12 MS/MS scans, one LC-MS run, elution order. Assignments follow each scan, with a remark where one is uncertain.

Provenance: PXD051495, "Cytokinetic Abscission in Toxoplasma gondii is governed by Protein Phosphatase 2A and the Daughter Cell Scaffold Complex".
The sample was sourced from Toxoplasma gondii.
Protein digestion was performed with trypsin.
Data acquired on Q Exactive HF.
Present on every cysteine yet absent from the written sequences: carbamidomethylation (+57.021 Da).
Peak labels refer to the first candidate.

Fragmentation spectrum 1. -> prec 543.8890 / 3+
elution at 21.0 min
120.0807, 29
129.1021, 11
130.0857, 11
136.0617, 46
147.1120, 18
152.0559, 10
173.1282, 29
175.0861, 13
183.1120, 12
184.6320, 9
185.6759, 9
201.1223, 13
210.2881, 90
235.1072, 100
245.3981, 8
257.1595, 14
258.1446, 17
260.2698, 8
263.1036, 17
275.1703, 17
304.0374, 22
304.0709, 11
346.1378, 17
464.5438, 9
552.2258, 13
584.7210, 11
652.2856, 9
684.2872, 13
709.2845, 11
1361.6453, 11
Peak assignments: 147.11 y(1) +K, 275.17 y(2) +Q, 709.28 y(6), 684.29 y(12)²⁺, 263.10 b(2) +DF, 129.10 y(1)-H2O, 130.09 y(1)-NH3, 257.16 y(2)-H2O, 258.14 y(2)-NH3, 652.29 y(12)-CH4SO²⁺, 346.14 b(3)-H2O, 235.11 a(2), 173.13 internal TV-CO, 183.11 internal TV-H2O, 201.12 internal TV, 120.08 immonium F
Rank 1: DFTVSSM[Oxidation]HGDM[Oxidation]DQK
Probability correct: 90%
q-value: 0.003; From protein: RNA helicase (TGME49_250770, A0A125YLG2); Residues: 302-315; Taxon: Toxoplasma gondii

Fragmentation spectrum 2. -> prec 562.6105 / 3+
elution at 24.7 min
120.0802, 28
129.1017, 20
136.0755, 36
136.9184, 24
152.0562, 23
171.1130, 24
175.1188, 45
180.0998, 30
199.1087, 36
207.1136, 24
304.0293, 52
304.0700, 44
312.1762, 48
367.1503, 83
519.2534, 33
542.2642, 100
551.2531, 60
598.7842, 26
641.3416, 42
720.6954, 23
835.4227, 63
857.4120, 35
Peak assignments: 175.12 y(1) +R, 312.18 y(2) +H, 542.26 y(4) +TE, 641.34 y(5) +V, 857.41 y(7) +DT, 551.25 y(9)²⁺ +PM[Oxidation], 199.11 b(2) +TP, 519.25 y(9)-CH4SO²⁺, 171.11 a(2)
Rank 1: TPIVSSPM[Oxidation]DTVTEHR
Probability correct: 99%
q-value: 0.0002; From protein: Inosine-5'-monophosphate dehydrogenase (Q4VRV8); Residues: 51-65; Taxon: Toxoplasma gondii

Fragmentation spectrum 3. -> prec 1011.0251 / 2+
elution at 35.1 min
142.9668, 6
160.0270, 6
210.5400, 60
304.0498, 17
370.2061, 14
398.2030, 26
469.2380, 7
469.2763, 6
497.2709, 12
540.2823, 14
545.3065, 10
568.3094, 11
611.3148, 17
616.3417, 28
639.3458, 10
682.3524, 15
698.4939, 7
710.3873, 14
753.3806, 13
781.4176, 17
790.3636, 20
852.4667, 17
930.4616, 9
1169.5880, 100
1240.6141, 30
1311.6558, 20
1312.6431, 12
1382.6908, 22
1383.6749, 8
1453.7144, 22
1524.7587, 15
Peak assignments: 545.31 y(7), 616.34 y(8) +A, 930.46 y(12), 1169.59 y(15) +PAA, 1240.61 y(16) +A, 1311.66 y(17) +A, 1382.69 y(18) +A, 1453.71 y(19) +A, 1524.76 y(20) +A, 398.20 b(5), 497.27 b(6) +V, 568.31 b(7) +A, 639.35 b(8) +A, 710.39 b(9) +A, 781.42 b(10) +A, 852.47 b(11) +A, 370.21 a(5), 469.28 a(6), 469.24 internal PSGGVA
Rank 1: VPSGGVAAAAAPAAGAADAGAGAAAK
Probability correct: 90%
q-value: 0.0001; From protein: Ribosomal protein RPP2 (RPP2, A0A125YFT4); Residues: 67-92; Taxon: Toxoplasma gondii

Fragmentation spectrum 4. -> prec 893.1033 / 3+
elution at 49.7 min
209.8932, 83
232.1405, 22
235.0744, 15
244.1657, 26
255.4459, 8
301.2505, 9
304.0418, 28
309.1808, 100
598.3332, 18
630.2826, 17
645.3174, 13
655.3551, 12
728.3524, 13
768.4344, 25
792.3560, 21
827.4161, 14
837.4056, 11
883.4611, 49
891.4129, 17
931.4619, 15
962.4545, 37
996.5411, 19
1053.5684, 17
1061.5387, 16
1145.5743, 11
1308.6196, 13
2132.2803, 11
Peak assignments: 244.17 y(2) +PK, 645.32 y(6), 792.36 y(7) +M[Oxidation], 891.41 y(8) +V, 962.45 y(9) +A, 1061.54 y(10) +V, 598.33 b(6), 655.36 b(7) +G, 768.43 b(8) +I, 883.46 b(9) +D, 996.54 b(10) +L, 1053.57 b(11) +G, 728.35 y(7)-CH4SO
Rank 1: ARGDVVGIDLGTTNSCVAVM[Oxidation]EGSQPK
Probability correct: 90%
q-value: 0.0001; From protein: Heat shock protein (TGME49_251780, A0A125YYP6); Residues: 105-130; Taxon: Toxoplasma gondii

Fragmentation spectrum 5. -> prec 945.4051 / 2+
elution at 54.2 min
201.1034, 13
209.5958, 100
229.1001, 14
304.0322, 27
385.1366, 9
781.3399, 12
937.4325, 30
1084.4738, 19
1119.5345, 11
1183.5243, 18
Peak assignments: 781.34 y(6), 937.43 y(8) +GV, 1084.47 y(9) +M[Oxidation], 1183.52 y(10) +V
Rank 1: DDTPMFVM[Oxidation]GVNNDQYK
Probability correct: 90%
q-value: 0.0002; From protein: Glyceraldehyde-3-phosphate dehydrogenase (GAPDH1, A0A125YJ40); Residues: 275-290; Taxon: Toxoplasma gondii

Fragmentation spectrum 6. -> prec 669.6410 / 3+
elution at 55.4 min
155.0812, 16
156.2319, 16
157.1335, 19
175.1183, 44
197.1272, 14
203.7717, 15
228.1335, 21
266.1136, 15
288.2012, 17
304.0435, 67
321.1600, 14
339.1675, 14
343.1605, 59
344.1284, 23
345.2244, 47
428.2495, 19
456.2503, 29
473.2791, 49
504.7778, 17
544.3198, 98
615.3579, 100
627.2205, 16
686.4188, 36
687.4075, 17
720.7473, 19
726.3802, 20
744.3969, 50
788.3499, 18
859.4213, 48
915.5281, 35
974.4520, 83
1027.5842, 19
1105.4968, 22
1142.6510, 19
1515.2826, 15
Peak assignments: 175.12 y(1) +R, 288.20 y(2) +I, 345.22 y(3) +G, 473.28 y(4) +Q, 544.32 y(5) +A, 615.36 y(6) +A, 744.40 y(7) +E, 859.42 y(8) +D, 974.45 y(9) +D, 1105.50 y(10) +M, 343.16 b(3) +VEN, 456.25 b(4) +L, 726.38 y(7)-H2O, 788.35 b(7)-NH3, 428.25 a(4), 155.08 internal GP, 228.13 internal NL, 344.13 internal PMD
Rank 1: VENLYEGPMDDEAAQGIR
Probability correct: 99%
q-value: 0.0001; From protein: Translation elongation factor 2 family protein, putative (TGME49_205470, S8F5K7); Residues: 463-480; Taxon: Toxoplasma gondii

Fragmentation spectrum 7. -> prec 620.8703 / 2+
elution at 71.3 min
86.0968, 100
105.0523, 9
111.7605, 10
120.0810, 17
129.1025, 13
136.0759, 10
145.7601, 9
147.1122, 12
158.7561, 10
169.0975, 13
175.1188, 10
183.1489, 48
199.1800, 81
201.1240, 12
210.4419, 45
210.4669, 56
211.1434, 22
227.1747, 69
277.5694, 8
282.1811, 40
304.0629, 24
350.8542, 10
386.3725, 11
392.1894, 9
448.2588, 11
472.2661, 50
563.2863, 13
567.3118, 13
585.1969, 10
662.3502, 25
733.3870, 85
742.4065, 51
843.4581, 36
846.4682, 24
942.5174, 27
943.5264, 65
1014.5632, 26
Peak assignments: 147.11 y(1) +K, 448.26 y(4) +AVM, 563.29 y(5) +D, 662.35 y(6) +V, 733.39 y(7) +A, 846.47 y(8) +I, 943.53 y(9) +P, 472.27 y(9)²⁺, 1014.56 y(10) +A, 227.17 b(2) +LL, 129.10 y(1)-H2O, 199.18 a(2), 169.10 internal AP, 183.15 internal PI-CO, 211.14 internal PI, 282.18 internal LAP, 567.31 internal PIAVDA, 86.10 immonium L/I
Rank 1: LLAPIAVDAVMK
Probability correct: 99%
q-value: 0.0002; From protein: T-complex protein 1 subunit delta (TGME49_272910, A0A125YUI8); Residues: 182-193; Taxon: Toxoplasma gondii

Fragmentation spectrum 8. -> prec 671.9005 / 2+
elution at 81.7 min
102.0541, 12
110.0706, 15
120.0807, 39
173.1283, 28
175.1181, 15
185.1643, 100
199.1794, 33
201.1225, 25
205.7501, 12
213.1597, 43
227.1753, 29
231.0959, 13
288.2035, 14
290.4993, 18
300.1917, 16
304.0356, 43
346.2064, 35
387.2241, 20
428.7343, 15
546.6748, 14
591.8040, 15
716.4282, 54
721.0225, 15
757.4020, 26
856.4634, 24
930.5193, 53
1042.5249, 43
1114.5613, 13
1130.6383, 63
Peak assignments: 346.21 y(4), 716.43 y(8), 930.52 y(10) +DV, 1130.64 y(12) +SL, 213.16 b(2) +LV, 300.19 b(3) +S, 201.12 y(2)-NH3, 185.16 a(2), 199.18 internal LI-CO, 227.18 internal LI
Rank 1: LVSLDVGSLIAGAK
Probability correct: 90%
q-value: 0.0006; From protein: Heat shock protein 101, putative (TGME49_257990, S8GLC5); Residues: 235-248; Taxon: Toxoplasma gondii

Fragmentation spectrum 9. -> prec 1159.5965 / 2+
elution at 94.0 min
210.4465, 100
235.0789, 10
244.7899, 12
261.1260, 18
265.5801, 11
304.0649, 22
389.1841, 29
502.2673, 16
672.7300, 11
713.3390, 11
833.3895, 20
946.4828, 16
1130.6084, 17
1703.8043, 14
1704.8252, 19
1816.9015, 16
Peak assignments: 833.39 y(7), 946.48 y(8) +L, 1130.61 y(10) +AI, 1703.80 y(15), 1816.90 y(16) +L, 261.13 b(2) +LM[Oxidation], 389.18 b(3) +Q, 502.27 b(4) +L
Rank 1: LM[Oxidation]QLLEEDTVAILDSQLNEK
Probability correct: 90%
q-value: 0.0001; From protein: Nucleoside-triphosphatase 1 (NTP3, Q27893); Residues: 152-171; Taxon: Toxoplasma gondii

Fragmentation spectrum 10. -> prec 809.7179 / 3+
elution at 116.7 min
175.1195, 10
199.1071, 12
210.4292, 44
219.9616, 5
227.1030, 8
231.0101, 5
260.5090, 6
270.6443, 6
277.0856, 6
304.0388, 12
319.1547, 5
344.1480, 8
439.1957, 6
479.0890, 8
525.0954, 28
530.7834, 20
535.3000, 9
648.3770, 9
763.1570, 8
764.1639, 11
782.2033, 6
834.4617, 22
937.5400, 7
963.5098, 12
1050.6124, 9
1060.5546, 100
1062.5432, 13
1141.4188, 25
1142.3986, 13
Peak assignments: 175.12 y(1) +R, 535.30 y(4) +NFV, 648.38 y(5) +L, 834.46 y(6) +W, 963.51 y(7) +E, 1060.55 y(8) +P, 530.78 y(8)²⁺, 1141.42 b(9), 199.11 internal PE-CO, 227.10 internal PE
Rank 1: VFIM[Oxidation]DDCEDLIPEWLNFVR
Probability correct: 90%
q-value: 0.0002; From protein: Heat shock protein HSP90 (HSP90, A0A125YVB7); Residues: 345-363; Taxon: Toxoplasma gondii

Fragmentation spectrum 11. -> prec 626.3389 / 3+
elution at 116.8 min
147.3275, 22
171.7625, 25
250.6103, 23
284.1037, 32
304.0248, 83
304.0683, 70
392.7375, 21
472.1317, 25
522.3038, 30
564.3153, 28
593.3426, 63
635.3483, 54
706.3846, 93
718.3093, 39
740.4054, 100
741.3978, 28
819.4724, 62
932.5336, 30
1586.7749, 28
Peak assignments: 564.32 y(4), 635.35 y(5) +A, 706.38 y(6) +A, 819.47 y(7) +L
Rank 1: EVGDGTTSVVLLAAEFLR
Probability correct: 60%

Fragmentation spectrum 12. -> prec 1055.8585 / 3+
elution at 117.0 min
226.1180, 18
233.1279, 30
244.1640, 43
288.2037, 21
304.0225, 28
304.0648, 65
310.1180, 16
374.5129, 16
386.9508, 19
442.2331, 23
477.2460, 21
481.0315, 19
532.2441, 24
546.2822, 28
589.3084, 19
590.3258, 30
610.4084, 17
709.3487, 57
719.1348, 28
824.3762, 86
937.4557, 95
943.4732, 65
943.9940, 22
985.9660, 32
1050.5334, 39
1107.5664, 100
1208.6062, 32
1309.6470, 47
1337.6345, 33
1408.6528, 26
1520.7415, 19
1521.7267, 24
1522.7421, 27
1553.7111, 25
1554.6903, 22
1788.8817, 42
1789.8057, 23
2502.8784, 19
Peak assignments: 288.20 y(2) +LR, 546.28 y(4) +EE, 709.35 y(5) +Y, 824.38 y(6) +D, 937.46 y(7) +I, 1050.53 y(8) +L, 1107.57 y(9) +G, 1208.61 y(10) +T, 1309.65 y(11) +T, 1553.71 y(13) +DE, 442.23 b(5)-H2O, 244.16 a(3)
Rank 1: ISATSIFFESLPYGVDETTGLIDYEELR
Probability correct: 90%
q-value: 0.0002